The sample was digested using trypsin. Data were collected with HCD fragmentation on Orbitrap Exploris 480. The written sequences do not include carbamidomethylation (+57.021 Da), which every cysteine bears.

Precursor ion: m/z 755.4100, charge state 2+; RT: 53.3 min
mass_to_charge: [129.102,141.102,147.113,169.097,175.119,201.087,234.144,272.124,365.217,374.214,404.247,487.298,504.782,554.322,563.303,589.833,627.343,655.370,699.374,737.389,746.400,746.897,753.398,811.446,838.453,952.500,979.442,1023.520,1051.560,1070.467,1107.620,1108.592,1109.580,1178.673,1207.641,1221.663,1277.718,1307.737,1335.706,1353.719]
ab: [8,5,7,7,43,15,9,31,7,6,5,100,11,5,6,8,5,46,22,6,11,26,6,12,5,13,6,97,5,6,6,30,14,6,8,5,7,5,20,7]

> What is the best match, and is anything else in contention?
AEAIGVNRPDIAQR
Certainty: very strong, 99%

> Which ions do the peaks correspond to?
y1 175.119; y3 374.214; y4 487.298; y6 699.374; y10++ 563.303; y12++ 655.370; b2 201.087; b3 272.124; b8 811.446; b10 1023.520; b12 1207.641; b13 1335.706; y7-NH3 838.453; y8-NH3 952.500; y9-NH3 1051.560; y10-NH3 1108.592; y11-NH3 1221.663; p-H2O++ 746.400; p-NH3++ 746.897

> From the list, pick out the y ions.
y1, y3, y4, y6, y10 and y12.

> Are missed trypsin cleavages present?
Zero missed sites.